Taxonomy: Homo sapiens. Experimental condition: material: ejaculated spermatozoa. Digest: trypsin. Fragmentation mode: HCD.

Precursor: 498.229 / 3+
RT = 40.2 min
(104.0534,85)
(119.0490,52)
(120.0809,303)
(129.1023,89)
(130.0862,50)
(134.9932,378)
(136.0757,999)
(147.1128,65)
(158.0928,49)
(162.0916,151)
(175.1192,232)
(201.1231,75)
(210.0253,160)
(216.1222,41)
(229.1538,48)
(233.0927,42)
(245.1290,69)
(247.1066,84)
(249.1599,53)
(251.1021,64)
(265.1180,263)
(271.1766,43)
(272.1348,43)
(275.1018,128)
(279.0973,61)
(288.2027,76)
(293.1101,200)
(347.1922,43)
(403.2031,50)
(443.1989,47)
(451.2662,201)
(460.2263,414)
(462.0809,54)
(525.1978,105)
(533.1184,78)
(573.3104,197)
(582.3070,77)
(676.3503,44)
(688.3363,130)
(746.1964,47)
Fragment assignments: 136.08: Imm-Y, 158.09: y1-NH3, 175.12: y1, 233.09: int YS-H2O, 251.10: int YS, 265.12: a2, 272.13: y2-NH3, 275.10: b2-H2O, 279.10: int YD, 293.11: b2, 403.20: y3, 443.20: y4-NH3, 460.23: y4, 525.20: b4-H2O, 573.31: y5, 688.34: y6
Top hit: [Acetyl]-SYYSVYDLGNNR, 99%
Modified residues: acetylation on the N-terminus | Elemental formula: C66H93N17O23 | Protein's organism: Homo sapiens | Residues the ladder does not order: S1-Y2, Y3-Y6